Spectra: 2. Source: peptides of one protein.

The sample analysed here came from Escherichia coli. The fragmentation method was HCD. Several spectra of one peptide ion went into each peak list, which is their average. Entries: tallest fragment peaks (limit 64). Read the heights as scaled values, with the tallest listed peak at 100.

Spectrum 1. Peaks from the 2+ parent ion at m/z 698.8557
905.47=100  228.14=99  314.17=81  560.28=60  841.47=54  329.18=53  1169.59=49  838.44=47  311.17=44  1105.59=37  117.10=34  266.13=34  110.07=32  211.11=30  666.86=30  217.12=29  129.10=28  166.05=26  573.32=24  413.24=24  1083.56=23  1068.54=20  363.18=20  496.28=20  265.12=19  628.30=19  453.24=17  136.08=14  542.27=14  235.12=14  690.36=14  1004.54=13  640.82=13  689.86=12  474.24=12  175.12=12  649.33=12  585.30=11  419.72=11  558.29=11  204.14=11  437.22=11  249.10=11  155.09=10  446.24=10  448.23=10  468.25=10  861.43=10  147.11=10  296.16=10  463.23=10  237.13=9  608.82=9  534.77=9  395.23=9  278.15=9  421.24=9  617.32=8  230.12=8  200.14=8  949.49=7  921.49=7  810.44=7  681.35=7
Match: VQTYPGRFPM[Oxidation]GK
P(correct): 99%
Also possible: none found
Peak annotations: 147.11: y1, 204.14: y2, 448.23: y4, 905.47: y8, 453.24: y8^2, 1068.54: y9, 534.77: y9^2, 1169.59: y10, 585.30: y10^2, 649.33: y11^2, 228.14: b2, 329.18: b3, 949.49: b8, 129.10: y1-H2O, 841.47: y8-CH4SO, 421.24: y8-CH4SO^2, 1004.54: y9-CH4SO, 1105.59: y10-CH4SO, 617.32: y11-CH4SO^2, 640.82: y11-NH3^2, 211.11: b2-NH3, 311.17: b3-H2O, 474.24: b4-H2O, 200.14: a2, 921.49: a8, 666.86: p-CH4SO^2, 689.86: p-H2O^2, 230.12: internal-QT, 237.13: internal-TY-CO, 265.12: internal-TY, 136.08: imm Y, 690.36: p-H2O^2 iso1

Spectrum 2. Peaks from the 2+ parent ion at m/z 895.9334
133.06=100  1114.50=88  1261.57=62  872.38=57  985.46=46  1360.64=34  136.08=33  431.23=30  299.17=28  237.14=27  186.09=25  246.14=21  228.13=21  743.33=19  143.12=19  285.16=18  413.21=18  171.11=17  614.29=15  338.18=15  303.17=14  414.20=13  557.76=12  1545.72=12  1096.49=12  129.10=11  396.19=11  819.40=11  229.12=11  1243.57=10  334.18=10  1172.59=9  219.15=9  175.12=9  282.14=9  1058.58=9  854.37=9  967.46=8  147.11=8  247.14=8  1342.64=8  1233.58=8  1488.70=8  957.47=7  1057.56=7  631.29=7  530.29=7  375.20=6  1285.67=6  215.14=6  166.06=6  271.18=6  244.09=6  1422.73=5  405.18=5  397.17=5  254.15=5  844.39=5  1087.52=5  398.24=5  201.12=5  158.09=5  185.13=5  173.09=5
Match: VHTFEEEIEFVQGLN
P(correct): 99%
Also possible: none found
Peak annotations: 133.06: y1, 246.14: y2, 303.17: y3, 431.23: y4, 530.29: y5, 237.14: b2, 338.18: b3, 614.29: b5, 743.33: b6, 872.38: b7, 985.46: b8, 1114.50: b9, 557.76: b9^2, 1261.57: b10, 631.29: b10^2, 1360.64: b11, 1488.70: b12, 1545.72: b13, 228.13: y2-H2O, 229.12: y2-NH3, 285.16: y3-H2O, 413.21: y4-H2O, 414.20: y4-NH3, 854.37: b7-H2O, 967.46: b8-H2O, 1096.49: b9-H2O, 1243.57: b10-H2O, 1342.64: b11-H2O, 844.39: a7, 957.47: a8, 1233.58: a10, 143.12: internal-GL-CO, 158.09: internal-QG-CO, 171.11: internal-GL, 186.09: internal-QG, 219.15: internal-FV-CO, 247.14: internal-FV, 299.17: internal-QGL, 375.20: internal-FVQ, 398.24: internal-VQGL

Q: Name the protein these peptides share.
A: Glycerophosphodiester phosphodiesterase, periplasmic (glpQ, P09394).

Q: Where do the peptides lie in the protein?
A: VQTYPGRFPMGK (129-140), VHTFEEEIEFVQGLN (145-159).

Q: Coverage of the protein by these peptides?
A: 8% of the protein: 27 of 358 residues.